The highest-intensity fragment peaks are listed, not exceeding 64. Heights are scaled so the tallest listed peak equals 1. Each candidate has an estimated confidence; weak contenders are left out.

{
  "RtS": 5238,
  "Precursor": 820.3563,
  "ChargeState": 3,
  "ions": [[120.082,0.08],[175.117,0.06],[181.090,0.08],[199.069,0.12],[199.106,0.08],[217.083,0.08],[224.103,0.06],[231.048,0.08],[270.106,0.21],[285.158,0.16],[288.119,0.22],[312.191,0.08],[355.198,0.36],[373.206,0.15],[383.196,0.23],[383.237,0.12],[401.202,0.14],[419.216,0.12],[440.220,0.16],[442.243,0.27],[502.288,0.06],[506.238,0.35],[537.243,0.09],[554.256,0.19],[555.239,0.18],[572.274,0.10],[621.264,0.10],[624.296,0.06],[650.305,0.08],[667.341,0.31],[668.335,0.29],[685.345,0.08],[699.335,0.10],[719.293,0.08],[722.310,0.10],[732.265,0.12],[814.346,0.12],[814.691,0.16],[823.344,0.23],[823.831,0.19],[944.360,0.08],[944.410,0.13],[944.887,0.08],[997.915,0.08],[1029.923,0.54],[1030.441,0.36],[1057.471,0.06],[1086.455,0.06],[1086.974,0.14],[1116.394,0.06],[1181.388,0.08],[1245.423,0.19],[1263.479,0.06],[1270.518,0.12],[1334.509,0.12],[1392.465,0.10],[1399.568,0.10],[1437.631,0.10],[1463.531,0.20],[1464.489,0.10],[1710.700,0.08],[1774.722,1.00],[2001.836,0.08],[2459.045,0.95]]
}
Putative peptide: ESALGNIPTIAFC(+305.07)DTDSPM(+15.99)R, fairly confident, 85%
Theoretical neutral mass: 2458.0451 Da; Precursor error: +0.8 ppm; Intensity explained: 69%; Bonds covered: 13 of 19; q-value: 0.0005; Residues whose order the peaks leave open: E1-S2, P8-I10, C13-D14, S17-M19
Matched peaks: y(1) 175.12; y(4) 506.24; y(5) 621.26; y(6) 722.31; y(8) 1245.42; y(9) 1392.47; y(10) 1463.53; y(10)^2+ 732.27; y(13) 1774.72; y(14)^2+ 944.41; y(15) 2001.84; y(16)^2+ 1029.92; y(17)^2+ 1086.46; b(2) 217.08; b(3) 288.12; b(4) 401.20; b(6) 572.27; b(7) 685.35; y(4)-64 442.24; y(13)-64 1710.70; b(2)-18 199.07; b(3)-18 270.11; b(4)-18 383.20; b(5)-18 440.22; b(6)-18 554.26; b(6)-17 555.24; b(7)-18 667.34; b(7)-17 668.34; a(4) 373.21; prec-18^3+ 814.35; prec-17^3+ 814.69; prec 2459.05; int PT 199.11; int LGN 285.16; int IPT 312.19; imm. F 120.08

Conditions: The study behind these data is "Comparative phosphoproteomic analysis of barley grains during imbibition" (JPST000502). The study asks how after-ripening, which reduces grain dormancy, changes phosphosignaling in barley embryos during water imbibition. Freshly harvested and after-ripened half-grains were imbibed for 0, 1, 3 and 10 h, and the phosphoproteomes of the dissected embryos were compared. Proteins were subjected to digestion with trypsin. The mass spectrometer used for acquisition was TripleTOF 5600.